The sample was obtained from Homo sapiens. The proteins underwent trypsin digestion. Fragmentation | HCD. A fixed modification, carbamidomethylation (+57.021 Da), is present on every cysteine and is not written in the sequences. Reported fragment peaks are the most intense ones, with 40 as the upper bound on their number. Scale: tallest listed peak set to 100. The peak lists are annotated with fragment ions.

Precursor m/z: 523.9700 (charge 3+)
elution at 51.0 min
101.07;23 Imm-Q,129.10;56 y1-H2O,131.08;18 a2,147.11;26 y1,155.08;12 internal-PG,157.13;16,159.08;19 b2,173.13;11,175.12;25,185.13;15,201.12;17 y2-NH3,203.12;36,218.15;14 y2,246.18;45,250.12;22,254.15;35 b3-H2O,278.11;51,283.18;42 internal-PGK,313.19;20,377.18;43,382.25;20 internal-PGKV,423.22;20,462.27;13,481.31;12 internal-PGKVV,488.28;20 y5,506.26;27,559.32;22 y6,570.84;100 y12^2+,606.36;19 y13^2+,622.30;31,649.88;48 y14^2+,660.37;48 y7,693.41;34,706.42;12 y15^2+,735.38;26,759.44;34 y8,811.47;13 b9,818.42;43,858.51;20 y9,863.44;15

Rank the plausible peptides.
GTISAPGKVVTAAAQAK - 99%

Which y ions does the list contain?
y1, y2, y5, y6, y7, y8, y9, y12, y13, y14 and y15.